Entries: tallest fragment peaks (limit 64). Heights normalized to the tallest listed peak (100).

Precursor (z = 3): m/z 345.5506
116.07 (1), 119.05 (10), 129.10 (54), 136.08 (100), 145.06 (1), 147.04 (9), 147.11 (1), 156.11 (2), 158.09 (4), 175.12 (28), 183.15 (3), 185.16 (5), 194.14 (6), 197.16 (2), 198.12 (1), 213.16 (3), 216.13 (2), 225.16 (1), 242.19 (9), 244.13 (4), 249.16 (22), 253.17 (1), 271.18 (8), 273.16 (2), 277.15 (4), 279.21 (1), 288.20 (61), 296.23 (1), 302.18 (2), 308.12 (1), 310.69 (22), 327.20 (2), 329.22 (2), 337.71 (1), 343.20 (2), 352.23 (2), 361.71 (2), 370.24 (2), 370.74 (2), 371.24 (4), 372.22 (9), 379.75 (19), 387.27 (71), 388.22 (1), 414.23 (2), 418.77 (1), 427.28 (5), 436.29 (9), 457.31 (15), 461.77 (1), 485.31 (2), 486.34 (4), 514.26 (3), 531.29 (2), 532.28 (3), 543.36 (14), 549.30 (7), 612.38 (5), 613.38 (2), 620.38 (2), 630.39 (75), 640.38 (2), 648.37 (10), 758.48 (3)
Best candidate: YLKSGVVLR
Conf.: high
Mods: none; Precursor mass error: +1.5 ppm; Intensity explained: 77%; Backbone bonds with an ion: 8 of 8; Source protein: MHC class I polypeptide-related sequence A (MICA, Q29983); Position in protein: 194-202; Taxon: Homo sapiens; Neutral mass: 1033.630 Da; Order not fixed by the main ion series: none
Matched peaks:
  136.08 imm(Y)
  630.39 y6
  387.27 y3
  288.20 y2
  175.12 y1
  249.16 a2
  379.75 y7^2+
  543.36 y5
  648.37 b6
  372.22 internal KSGV
  436.29 y8^2+
  242.19 internal LK
  271.18 y2-NH3
  549.30 b5
  194.14 y3^2+
  427.28 y8-H2O^2+
  612.38 y6-H2O
  185.16 internal VL-CO
  371.24 y7-NH3^2+
  277.15 b2
  158.09 y1-NH3
  486.34 y4
  244.13 internal SGV
  758.48 y7
  213.16 internal VL
  370.24 y3-NH3
  531.29 b5-H2O
  273.16 internal KSG
  370.74 y7-H2O^2+
  329.22 internal LKS
  620.38 a6
  216.13 internal KS
  343.20 internal SGVV
  198.12 internal KS-H2O
  388.22 b3-NH3
  145.06 internal SG

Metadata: organism=Homo sapiens. Peptides were generated by digestion with trypsin. Method used for fragmentation: HCD.